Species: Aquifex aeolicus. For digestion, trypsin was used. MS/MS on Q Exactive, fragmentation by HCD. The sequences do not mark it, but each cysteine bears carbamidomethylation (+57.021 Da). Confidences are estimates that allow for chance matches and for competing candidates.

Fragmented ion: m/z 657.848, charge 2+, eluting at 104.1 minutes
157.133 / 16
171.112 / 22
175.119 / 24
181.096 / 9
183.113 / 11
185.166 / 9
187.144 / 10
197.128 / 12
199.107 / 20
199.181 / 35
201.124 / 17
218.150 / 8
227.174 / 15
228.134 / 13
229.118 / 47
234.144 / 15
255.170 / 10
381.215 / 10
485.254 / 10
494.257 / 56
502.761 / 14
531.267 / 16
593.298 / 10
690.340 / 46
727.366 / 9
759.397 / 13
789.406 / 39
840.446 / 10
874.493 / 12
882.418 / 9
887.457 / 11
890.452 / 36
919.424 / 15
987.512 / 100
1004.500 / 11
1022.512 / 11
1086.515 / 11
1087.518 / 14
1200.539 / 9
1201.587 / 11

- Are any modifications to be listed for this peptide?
  None to report.

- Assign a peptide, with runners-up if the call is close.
  IDVPTVGEDTLR
Conf.: 99%

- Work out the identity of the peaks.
  175.119 (y1), 690.340 (y6), 789.406 (y7), 890.452 (y8), 987.512 (y9), 494.257 (y9²⁺), 1201.587 (y11), 229.118 (b2), 485.254 (y9-H2O²⁺), 201.124 (a2), 171.112 (int. PT-CO), 181.096 (int. PT-H2O), 197.128 (int. VP), 199.107 (int. PT)

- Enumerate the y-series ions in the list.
  y1, y6, y7, y8, y9 and y11.

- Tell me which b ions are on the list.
  b2.

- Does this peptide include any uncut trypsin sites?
  No missed sites.